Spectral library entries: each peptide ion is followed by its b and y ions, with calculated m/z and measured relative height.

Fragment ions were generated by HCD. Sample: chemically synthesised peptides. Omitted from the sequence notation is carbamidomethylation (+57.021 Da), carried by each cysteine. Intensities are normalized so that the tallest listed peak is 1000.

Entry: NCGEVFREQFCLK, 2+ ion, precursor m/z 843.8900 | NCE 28
(147.113,803) (y1), (260.197,944) (y2), (275.081,888) (b2), (420.228,833) (y3)
(461.145,619) (b4), (560.746,214) (b9^2), (567.296,600) (y4), (634.280,191) (b10^2)
(695.354,247) (y5), (706.853,312) (y11^2), (714.295,728) (b11^2), (786.869,1000) (y12^2)
(863.383,218) (b7), (980.498,229) (y7), (992.425,195) (b8), (1120.484,784) (b9)
(1127.567,534) (y8), (1226.635,227) (y9), (1267.552,711) (b10), (1412.699,578) (y11)
(1427.583,907) (b11)

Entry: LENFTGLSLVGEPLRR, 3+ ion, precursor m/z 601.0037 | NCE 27
(175.119,14) (y1), (243.134,319) (b2), (271.182,5) (y4^2), (331.220,1) (y2)
(335.703,1) (y5^2), (357.177,91) (b3), (364.214,6) (y6^2), (413.748,4) (y7^2)
(470.290,7) (y8^2), (504.245,23) (b4), (513.806,45) (y9^2), (541.357,16) (y4)
(570.348,28) (y10^2), (598.859,261) (y11^2), (605.293,9) (b5), (649.383,434) (y12^2)
(662.314,1) (b6), (670.399,1) (y5), (722.917,234) (y13^2), (727.421,4) (y6)
(775.398,1) (b7), (779.939,1000) (y14^2), (826.489,1) (y7), (844.460,188) (y15^2)
(1026.605,1) (y9), (1074.583,1) (b10)

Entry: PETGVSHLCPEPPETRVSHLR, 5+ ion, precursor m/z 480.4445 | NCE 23
(175.119,12) (y1), (227.103,188) (b2), (288.203,6) (y2), (290.175,32) (y7^3)
(328.150,19) (b3), (354.669,21) (b7^2), (365.540,36) (y9^3), (397.891,556) (y10^3)
(411.211,29) (b8^2), (434.759,61) (y7^2), (473.256,61) (y12^3), (491.227,898) (b9^2)
(499.281,110) (y8^2), (526.600,20) (y13^3), (539.753,67) (b10^2), (547.807,940) (y9^2)
(596.333,1000) (y10^2), (604.274,467) (b11^2), (652.801,12) (b12^2), (708.331,13) (b7)
(709.381,18) (y12^2), (981.446,41) (b9)

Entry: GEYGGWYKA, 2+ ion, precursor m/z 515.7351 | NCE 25
(187.071,573) (b2), (218.150,186) (y2), (350.135,81) (b3), (381.213,153) (y3)
(422.703,460) (y7^2), (567.293,38) (y4), (624.314,183) (y5), (681.336,678) (y6)
(813.320,62) (b7), (844.399,1000) (y7)

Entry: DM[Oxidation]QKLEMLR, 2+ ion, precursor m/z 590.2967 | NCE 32
(175.119,419) (y1), (263.070,228) (b2), (288.203,138) (y2), (391.128,94) (b3)
(395.236,82) (y6^2), (419.243,228) (y3), (459.265,87) (y7^2), (519.223,30) (b4)
(532.783,310) (y8^2), (548.286,515) (y4), (632.307,51) (b5), (661.370,1000) (y5)
(761.350,29) (b6), (789.465,590) (y6), (917.524,450) (y7), (1005.474,46) (b8)